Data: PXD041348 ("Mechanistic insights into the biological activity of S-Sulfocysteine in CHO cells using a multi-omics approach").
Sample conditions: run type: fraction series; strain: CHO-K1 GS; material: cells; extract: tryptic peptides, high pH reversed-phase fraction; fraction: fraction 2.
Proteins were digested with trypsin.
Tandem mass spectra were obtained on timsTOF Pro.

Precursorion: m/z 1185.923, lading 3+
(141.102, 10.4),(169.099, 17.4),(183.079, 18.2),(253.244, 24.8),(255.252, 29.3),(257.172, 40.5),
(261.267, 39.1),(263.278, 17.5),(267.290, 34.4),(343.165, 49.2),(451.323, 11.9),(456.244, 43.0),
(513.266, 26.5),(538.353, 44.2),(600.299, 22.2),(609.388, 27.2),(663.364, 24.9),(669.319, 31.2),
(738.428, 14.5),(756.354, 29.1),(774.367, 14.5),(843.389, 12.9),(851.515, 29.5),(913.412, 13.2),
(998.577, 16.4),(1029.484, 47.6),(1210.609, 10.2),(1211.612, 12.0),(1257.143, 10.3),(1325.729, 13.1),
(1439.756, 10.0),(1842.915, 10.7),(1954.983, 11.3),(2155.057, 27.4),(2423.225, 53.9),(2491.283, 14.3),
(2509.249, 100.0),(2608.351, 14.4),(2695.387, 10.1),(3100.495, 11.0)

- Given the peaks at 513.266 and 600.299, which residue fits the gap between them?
  Difference 87.033, in line with serine (S) (residue mass 87.032).

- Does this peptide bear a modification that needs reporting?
  Yes, it bears acetylation on the N-terminus, carbamidomethylation on C20 and a TMTpro tag on K32.

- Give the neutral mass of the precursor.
  The neutral mass is 3554.747 Da, from (m/z − 1.00728) × 3.

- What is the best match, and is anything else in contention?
  (+42.01)-ASAALGSSSSSVSPAVAELC(+57.02)QNNPETFLEASK(+304.21) [99%]

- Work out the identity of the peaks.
  b2-H2O	183.079
b4	343.165
y1	451.323
b5	456.244
b6	513.266
y2	538.353
b7	600.299
y3	609.388
y9++	663.364
b8-H2O	669.319
y4	738.428
b9-H2O	756.354
b9	774.367
b10-H2O	843.389
y5	851.515
y6	998.577
b12-H2O	1029.484
y19++	1211.612
y9	1325.729
y10	1439.756
y14	1954.983
y16	2155.057
y20-H2O	2491.283
y20	2509.249
y21	2608.351
y22	2695.387
y27	3100.495

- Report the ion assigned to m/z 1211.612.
  The peak at m/z 1211.612 is y19++: the last 19 residues (PAVAELCQNNPETFLEASK), charge 2+.

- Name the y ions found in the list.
  y1, y2, y3, y4, y5, y6, y9, y10, y14, y16, y19, y20, y21, y22 and y27.